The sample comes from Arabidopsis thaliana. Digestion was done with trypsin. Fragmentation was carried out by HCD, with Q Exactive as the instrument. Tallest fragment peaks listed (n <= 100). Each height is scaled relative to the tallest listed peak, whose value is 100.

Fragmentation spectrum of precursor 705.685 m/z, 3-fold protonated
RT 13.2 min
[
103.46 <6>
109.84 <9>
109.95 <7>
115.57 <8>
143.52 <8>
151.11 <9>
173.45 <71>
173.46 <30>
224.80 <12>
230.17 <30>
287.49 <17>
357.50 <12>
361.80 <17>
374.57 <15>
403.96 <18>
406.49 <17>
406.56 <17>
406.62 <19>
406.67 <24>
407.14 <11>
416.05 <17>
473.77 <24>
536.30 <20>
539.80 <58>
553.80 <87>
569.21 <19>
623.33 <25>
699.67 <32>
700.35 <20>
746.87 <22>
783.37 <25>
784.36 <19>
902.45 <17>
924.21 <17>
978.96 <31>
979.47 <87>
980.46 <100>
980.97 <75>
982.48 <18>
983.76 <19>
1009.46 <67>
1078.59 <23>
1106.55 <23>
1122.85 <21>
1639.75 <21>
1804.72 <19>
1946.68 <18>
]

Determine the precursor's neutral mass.
(m/z − 1.00728) × 3 = 2114.033 Da.

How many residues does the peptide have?
11 residues in total.

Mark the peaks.
230.17 (cleaved tag), 473.77 (b(4)++), 536.30 (y(2)), 553.80 (b(5)++), 623.33 (y(3)), 746.87 (b(8)++), 783.37 (y(4)), 1009.46 (y(6))

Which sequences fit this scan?
(tmt)-K(tmt)AC(cam)QC(cam)PEC(cam)SC(cam)K(tmt) (prob. 0.98)